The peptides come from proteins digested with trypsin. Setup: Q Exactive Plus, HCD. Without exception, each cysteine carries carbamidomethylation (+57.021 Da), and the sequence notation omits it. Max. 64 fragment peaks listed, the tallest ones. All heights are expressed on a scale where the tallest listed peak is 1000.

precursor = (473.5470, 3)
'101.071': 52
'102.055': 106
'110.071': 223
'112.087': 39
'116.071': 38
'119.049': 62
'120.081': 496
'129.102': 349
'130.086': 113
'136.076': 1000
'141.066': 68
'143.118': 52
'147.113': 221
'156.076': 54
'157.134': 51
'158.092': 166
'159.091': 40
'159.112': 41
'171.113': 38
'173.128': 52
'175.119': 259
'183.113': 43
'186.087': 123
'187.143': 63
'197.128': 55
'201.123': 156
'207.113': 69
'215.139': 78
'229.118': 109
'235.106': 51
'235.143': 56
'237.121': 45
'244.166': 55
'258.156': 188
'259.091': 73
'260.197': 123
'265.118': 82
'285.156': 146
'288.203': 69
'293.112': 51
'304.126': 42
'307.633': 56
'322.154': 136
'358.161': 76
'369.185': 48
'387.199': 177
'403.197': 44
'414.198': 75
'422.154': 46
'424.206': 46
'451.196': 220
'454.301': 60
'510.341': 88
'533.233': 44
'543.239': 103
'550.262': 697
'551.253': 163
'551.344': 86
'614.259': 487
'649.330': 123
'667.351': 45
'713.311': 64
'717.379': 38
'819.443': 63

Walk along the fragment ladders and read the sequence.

Taking the precursor at m/z 473.5470 with its charge of 3+, we get a neutral mass of 1417.619 Da.

y ions: C-terminus first, starting mass water plus a proton (19.018):
y1 175.119: +156.101 = R
y2 322.154: +147.035 = M(+15.99)
y3 451.196: +129.042 = E
y4 614.259: +163.063 = Y
The gap from the last y ion to the whole peptide (MH+) is 804.37, which corresponds to a gap, left open

The b-ion series, read from the N-terminus, with a start of 1.007 (one proton):
b2 186.087: +185.080 = a gap consistent with A + N, or G + Q
b3 285.156: +99.069 = V
b4 414.198: +129.042 = E
b5 543.239: +129.041 = E

Given the precursor mass, the b ion at 543.239 and the y ion at 614.259 break bonds that are 262.14 apart: a gap consistent with V + Y

Partial sequence: [gap 185.080]VEE[gap 262.14]YEM[Oxidation]R.

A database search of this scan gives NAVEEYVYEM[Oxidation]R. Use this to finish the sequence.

- NA: calculated 185.080, observed 185.080
- YV: calculated 262.132, observed 262.14
Total: 1417.618 Da calculated, 1417.619 Da from the precursor.

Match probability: 0.99
Annotation: y1 175.12, y2 322.15, y3 451.20, y4 614.26, y4^2+ 307.63, b2 186.09, b3 285.16, b4 414.20, b5 543.24, y2-CH4SO 258.16, y3-CH4SO 387.20, y4-CH4SO 550.26, y5-CH4SO 649.33, a2 158.09, int. VEE 358.16, int. EEY 422.15, immonium E 102.06, immonium R-NH3 112.09, immonium Y 136.08